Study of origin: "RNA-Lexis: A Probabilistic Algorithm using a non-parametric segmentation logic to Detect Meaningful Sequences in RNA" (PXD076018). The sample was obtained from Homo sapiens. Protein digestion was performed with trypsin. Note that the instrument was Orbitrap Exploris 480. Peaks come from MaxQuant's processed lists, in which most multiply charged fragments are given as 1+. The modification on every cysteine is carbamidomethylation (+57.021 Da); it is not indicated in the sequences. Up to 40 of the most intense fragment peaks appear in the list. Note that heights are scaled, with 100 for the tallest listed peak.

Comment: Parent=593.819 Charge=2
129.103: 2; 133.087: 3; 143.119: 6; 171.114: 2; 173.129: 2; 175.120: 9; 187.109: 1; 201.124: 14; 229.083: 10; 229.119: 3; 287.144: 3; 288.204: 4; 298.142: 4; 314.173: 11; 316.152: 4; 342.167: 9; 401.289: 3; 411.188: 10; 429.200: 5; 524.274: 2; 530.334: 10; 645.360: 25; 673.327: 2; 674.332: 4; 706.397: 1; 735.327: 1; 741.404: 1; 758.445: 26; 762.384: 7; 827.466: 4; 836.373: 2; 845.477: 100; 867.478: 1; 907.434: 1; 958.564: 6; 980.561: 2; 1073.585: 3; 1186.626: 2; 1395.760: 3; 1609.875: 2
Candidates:
1. [Acetyl]-ADISLDELIR (prob. 99%)
Mods: acetylation on the N-terminus; Explained intensity: 85%; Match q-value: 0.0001; Source protein: Polymerase delta-interacting protein 3 (POLDIP3, Q9BY77); Position in protein: 2-11; Observed mass: 1185.623 Da
Identified fragments: 173.129 is int. IS-CO | 175.120 is y1 | 201.124 is int. IS | 229.083 is b2 | 229.119 is int. DI | 288.204 is y2 | 298.142 is int. DIS-H2O | 314.173 is a3 | 316.152 is int. DIS | 342.167 is b3 | 401.289 is y3 | 411.188 is b4-H2O | 429.200 is b4 | 524.274 is b5-H2O | 530.334 is y4 | 645.360 is y5 | 758.445 is y6 | 827.466 is y7-H2O | 845.477 is y7 | 958.564 is y8 | 1073.585 is y9